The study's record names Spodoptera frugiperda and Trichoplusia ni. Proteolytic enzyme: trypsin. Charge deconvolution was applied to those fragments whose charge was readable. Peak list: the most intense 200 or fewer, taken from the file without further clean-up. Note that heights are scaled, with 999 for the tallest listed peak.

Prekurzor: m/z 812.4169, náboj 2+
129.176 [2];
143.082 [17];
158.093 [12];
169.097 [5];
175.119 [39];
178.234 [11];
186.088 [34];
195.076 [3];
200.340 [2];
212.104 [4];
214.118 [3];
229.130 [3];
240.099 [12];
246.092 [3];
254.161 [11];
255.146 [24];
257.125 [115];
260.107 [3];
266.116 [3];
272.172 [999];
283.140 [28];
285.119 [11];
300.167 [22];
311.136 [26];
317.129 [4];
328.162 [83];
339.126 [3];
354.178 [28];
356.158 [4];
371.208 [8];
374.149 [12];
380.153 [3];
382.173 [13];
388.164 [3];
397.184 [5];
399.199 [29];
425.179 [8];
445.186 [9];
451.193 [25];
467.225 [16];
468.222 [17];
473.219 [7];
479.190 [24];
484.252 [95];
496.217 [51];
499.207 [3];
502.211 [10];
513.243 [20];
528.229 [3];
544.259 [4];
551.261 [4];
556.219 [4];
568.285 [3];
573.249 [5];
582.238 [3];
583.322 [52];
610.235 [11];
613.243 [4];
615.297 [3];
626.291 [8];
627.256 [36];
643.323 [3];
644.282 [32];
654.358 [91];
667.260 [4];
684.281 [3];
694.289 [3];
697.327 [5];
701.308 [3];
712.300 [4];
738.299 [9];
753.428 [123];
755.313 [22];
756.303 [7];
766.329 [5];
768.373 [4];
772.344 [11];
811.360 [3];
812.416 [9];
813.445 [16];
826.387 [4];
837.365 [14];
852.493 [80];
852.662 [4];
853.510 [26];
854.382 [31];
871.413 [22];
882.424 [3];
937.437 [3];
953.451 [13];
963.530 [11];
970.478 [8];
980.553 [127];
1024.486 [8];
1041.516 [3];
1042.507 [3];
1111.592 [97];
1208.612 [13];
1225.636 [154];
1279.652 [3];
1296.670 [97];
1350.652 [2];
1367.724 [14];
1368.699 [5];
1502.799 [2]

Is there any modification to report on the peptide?
No reportable modification.

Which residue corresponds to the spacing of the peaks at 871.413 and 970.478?
With a residue mass of 99.068, valine (V) matches the gap of 99.065.

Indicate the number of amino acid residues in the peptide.
16 residues long.

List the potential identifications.
- AANAANMQVVAVPDPR 99%

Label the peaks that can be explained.
272.17 = y(2); 1225.64 = y(11); 980.55 = y(9); 753.43 = y(7); 257.13 = b(3); 1111.59 = y(10); 1296.67 = y(12); 484.25 = y(4); 654.36 = y(6); 328.16 = b(4); 852.49 = y(8); 583.32 = y(5); 496.22 = b(6)-NH3; 175.12 = y(1); 627.26 = b(7)-NH3; 186.09 = AN internal; 644.28 = b(7); 854.38 = b(9)-NH3; 399.20 = b(5); 311.14 = b(4)-NH3; 255.15 = y(2)-NH3; 300.17 = a(4); 755.31 = b(8)-NH3; 871.41 = b(9); 513.24 = b(6); 143.08 = b(2); 467.23 = y(4)-NH3; 1367.72 = y(13); 953.45 = b(10)-NH3; 1208.61 = y(11)-NH3; 382.17 = b(5)-NH3; 240.10 = b(3)-NH3; 158.09 = y(1)-NH3; 374.15 = NMQ internal; 254.16 = y(2)-H2O; 772.34 = b(8); 963.53 = y(9)-NH3; 812.42 = precursor²⁺; 445.19 = ANMQ internal; 1024.49 = b(11)-NH3; 970.48 = b(10); 473.22 = NMQV internal; 317.13 = ANM internal; 1279.65 = y(12)-NH3; 1041.52 = b(11); 260.11 = MQ internal; 388.16 = AANM internal; 229.13 = a(3); 246.09 = NM internal

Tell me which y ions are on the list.
y1, y2, y4, y5, y6, y7, y8, y9, y10, y11, y12 and y13.

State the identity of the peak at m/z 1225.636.
The peak at m/z 1225.636 belongs to y(11), i.e. the last 11 residues (NMQVVAVPDPR), charge 1+.

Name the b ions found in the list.
b2, b3, b4, b5, b6, b7, b8, b9, b10 and b11.

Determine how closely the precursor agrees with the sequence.
The calculated value is m/z 812.4172, and the resulting error is -0.4 ppm.